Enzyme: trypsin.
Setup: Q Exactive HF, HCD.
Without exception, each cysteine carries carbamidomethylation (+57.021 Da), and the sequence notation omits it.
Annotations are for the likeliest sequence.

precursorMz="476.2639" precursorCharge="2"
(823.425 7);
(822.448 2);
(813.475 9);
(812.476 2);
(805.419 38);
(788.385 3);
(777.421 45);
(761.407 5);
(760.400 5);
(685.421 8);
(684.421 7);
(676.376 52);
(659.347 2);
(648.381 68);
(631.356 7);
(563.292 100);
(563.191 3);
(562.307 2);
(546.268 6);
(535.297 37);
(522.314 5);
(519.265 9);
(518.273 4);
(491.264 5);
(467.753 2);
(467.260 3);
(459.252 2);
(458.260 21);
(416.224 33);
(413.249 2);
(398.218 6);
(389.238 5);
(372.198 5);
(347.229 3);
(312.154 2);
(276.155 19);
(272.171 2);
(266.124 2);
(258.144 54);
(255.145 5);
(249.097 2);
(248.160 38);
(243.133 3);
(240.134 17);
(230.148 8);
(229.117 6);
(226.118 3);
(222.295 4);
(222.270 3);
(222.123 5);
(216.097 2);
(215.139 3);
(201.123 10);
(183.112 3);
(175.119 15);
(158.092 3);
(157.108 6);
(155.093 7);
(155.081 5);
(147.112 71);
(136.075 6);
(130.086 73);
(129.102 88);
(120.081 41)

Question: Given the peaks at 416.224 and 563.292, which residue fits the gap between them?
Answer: The interval measures 147.068 and matches phenylalanine (F), residue mass 147.068.

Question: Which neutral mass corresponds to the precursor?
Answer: The calculation (m/z − 1.00728) × 2 returns 950.513 Da.

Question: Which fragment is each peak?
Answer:
147.112	y1
276.155	y2
389.238	y3
398.218	y7(2+)
416.224	b4
563.292	b5
676.376	b6
805.419	b7
129.102	y1-H2O
130.086	y1-NH3
258.144	y2-H2O
546.268	b5-NH3
659.347	b6-NH3
788.385	b7-NH3
535.297	a5
648.381	a6
777.421	a7
467.260	p-H2O(2+)
467.753	p-NH3(2+)
215.139	internal LE-CO
243.133	internal LE
120.081	Imm-F

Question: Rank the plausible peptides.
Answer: RGTTFLEK (0.99)

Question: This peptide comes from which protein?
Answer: Torsin-1A-interacting protein 1 (Tor1aip1, Q921T2), residues 401 to 408.

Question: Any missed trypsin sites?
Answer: 1 missed: after R1.